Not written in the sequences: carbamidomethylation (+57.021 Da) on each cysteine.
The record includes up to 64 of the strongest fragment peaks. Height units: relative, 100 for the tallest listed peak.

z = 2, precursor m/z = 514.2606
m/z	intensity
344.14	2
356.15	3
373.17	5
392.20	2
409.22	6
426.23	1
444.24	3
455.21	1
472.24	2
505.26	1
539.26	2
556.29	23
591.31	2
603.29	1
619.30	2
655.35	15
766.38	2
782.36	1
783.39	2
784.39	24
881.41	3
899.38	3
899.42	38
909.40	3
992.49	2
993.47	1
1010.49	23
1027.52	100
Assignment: KDEVFYAR (99%)
PTMs: none
Formula: C47H70N12O14
Matched intensity: 86%
Source protein: BFN domain-containing protein (Amuc_0767, B2UQ67)
Protein's organism: Akkermansia muciniphila
Measured neutral mass: 1026.507 Da
Fragment ions:
- y3, 409.22
- y4, 556.29
- y5, 655.35
- y6, 784.39
- y7, 899.42
- b3, 373.17
- b4, 472.24
- b5, 619.30
- b6, 782.36
- y4-NH3, 539.26
- y6-H2O, 766.38
- y7-H2O, 881.41
- b3-NH3, 356.15
- b4-NH3, 455.21
- a4, 444.24
- a5, 591.31
- precursor-H2O^2, 505.26
- precursor, 1027.52
- internal DEV, 344.14

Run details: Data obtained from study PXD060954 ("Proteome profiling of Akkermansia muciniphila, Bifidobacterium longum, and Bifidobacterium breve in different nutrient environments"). Source species: Akkermansia muciniphila ATCC BAA-835. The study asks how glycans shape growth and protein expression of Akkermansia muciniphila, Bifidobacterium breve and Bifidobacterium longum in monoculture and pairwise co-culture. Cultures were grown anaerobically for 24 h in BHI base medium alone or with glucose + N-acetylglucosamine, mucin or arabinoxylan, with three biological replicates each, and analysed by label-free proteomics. Recorded for this sample: strain: ATCC BAA-835; treatment: monoculture; medium: BHI base medium; material: cell pellet; time: 24 h. The proteins were cleaved with trypsin. Which instrument? timsTOF Pro.